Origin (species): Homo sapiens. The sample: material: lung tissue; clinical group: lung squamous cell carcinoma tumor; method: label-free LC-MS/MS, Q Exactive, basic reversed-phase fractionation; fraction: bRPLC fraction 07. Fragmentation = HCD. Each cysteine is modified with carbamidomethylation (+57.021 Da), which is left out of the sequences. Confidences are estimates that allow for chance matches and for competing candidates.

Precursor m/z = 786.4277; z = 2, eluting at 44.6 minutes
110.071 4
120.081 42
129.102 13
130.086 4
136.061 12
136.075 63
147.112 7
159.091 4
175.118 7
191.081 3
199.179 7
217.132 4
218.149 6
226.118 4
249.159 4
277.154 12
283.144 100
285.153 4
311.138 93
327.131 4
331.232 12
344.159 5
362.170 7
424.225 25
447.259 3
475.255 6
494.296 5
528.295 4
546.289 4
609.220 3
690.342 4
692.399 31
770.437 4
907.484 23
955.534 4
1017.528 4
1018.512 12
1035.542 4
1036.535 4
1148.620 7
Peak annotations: y1 147.112 | y2 218.149 | y3 331.232 | y4 494.296 | y6 692.399 | y8 907.484 | y9 1035.542 | y10 1148.620 | b2 311.138 | b3 424.225 | y1-H2O 129.102 | y1-NH3 130.086 | y9-H2O 1017.528 | y9-NH3 1018.512 | a2 283.144 | internal-YL-CO 249.159 | internal-YL 277.154 | internal-PTY-H2O 344.159 | internal-PTY 362.170 | internal-PTYL 475.255 | internal-PTYLA 546.289 | Imm-F 120.081 | Imm-Y 136.075
Ranked matches:
* FYLLQTNPTYLAK (confident, 99%)
Modified residues: none
Molecular formula: C76H114N16O20
Share of listed intensity explained: 86%
Cleavages seen: 9 of 12
Organism: Homo sapiens
Observed mass: 1570.841 Da